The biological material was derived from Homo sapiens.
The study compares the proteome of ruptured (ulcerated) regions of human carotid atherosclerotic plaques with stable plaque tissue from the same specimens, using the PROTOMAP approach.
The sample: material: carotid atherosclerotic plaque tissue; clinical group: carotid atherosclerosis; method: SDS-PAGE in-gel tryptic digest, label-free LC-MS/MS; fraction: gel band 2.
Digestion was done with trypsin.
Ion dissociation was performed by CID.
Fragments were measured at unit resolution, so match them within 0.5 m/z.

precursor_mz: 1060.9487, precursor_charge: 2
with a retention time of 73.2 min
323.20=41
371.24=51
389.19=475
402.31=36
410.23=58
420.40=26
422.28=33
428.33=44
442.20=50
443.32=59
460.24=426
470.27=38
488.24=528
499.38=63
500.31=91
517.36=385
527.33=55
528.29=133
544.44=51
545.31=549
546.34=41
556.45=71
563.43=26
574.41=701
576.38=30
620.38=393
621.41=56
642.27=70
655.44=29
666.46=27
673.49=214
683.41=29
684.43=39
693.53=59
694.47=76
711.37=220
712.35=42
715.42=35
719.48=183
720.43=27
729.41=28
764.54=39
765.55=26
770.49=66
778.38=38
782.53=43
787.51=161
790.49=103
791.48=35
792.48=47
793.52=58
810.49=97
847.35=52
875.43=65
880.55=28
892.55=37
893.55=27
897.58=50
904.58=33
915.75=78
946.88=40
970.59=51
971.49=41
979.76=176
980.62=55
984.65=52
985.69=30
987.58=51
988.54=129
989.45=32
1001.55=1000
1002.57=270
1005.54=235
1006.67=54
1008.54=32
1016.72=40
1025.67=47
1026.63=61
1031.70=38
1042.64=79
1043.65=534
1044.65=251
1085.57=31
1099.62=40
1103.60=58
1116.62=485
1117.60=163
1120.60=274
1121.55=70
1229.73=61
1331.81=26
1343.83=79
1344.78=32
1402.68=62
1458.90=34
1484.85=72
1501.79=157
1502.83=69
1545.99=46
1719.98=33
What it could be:
1. LC(+57.02)QC(+71.04)SDNIDPNAVGNC(+57.02)NR	highly likely
Molecular formula: C81H133N29O32S3; Precursor error: -0.2 ppm; Intensity explained: 42%; Bonds covered: 11 of 17; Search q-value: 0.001; From protein: Laminin subunit gamma-1 (LAMC1, P11047); Location: 827-844; Organism: Homo sapiens; Measured neutral mass: 2119.883 Da
Ion assignments:
563.43 y4
620.38 y5 +G
719.48 y6 +V
790.49 y7 +A
904.58 y8 +N
1001.55 y9 +P
1116.62 y10 +D
1229.73 y11 +I
1343.83 y12 +N
1719.98 y15 +C(+71.04)SD
402.31 b3 +LC(+57.02)Q
576.38 b4 +C(+71.04)
778.38 b6 +SD
892.55 b7 +N
1005.54 b8 +I
1120.60 b9 +D
1402.68 b12 +PNA
1501.79 b13 +V
545.31 y4-H2O
1099.62 y10-NH3
875.43 b7-NH3
987.58 b8-H2O
988.54 b8-NH3
1103.60 b9-NH3
621.41 y5 13C
720.43 y6 13C
791.48 y7 13C
989.45 b8-NH3 13C
1002.57 y9 13C
1006.67 b8 13C
1117.60 y10 13C
1121.55 b9 13C
1344.78 y12 13C
1502.83 b13 13C